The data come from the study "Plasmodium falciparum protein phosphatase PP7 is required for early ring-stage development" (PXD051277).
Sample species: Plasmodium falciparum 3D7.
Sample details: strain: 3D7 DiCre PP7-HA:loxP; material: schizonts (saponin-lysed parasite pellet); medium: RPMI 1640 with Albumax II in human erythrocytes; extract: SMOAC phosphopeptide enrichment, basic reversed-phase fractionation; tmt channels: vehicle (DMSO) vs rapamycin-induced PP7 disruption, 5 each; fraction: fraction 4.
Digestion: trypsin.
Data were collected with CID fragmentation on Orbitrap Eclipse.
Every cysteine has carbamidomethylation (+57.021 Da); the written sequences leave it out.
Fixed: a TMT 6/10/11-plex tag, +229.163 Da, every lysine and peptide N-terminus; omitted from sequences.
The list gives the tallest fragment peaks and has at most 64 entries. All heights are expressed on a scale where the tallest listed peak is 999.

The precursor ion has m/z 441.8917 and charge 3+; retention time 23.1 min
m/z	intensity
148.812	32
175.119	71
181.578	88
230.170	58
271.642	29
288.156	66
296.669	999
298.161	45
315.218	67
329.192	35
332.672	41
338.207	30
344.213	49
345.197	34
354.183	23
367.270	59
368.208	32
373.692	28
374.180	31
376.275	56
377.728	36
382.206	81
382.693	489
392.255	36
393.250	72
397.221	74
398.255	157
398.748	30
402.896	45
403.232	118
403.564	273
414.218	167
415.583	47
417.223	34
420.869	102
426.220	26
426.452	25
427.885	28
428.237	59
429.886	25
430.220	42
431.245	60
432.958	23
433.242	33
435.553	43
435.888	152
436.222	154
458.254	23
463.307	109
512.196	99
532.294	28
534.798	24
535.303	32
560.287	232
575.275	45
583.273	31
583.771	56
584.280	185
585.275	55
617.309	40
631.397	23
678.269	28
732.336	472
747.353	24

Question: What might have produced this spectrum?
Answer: NSEGDFNRR
Match confidence: 99%

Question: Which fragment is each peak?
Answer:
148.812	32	?
175.119	71	y1
181.578	88	?
230.170	58	intact tag
271.642	29	?
288.156	66	y4-NH3++
296.669	999	y4++
298.161	45	?
315.218	67	?
329.192	35	?
332.672	41	?
338.207	30	?
344.213	49	b1
345.197	34	?
354.183	23	y5++
367.270	59	?
368.208	32	?
373.692	28	y6-H2O++
374.180	31	y6-NH3++
376.275	56	?
377.728	36	?
382.206	81	?
382.693	489	y6++
392.255	36	?
393.250	72	?
397.221	74	?
398.255	157	?
398.748	30	?
402.896	45	?
403.232	118	?
403.564	273	?
414.218	167	b2-NH3
415.583	47	?
417.223	34	?
420.869	102	?
426.220	26	?
426.452	25	?
427.885	28	?
428.237	59	y3-NH3
429.886	25	?
430.220	42	?
431.245	60	b2
432.958	23	?
433.242	33	?
435.553	43	?
435.888	152	p-H2O+++
436.222	154	p-H2O+++ M+1
458.254	23	?
463.307	109	?
512.196	99	?
532.294	28	a3
534.798	24	?
535.303	32	?
560.287	232	b3
575.275	45	b8++
583.273	31	?
583.771	56	?
584.280	185	?
585.275	55	?
617.309	40	b4
631.397	23	?
678.269	28	?
732.336	472	b5
747.353	24	y6-NH3

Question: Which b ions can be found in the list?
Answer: b1, b2, b3, b4, b5 and b8.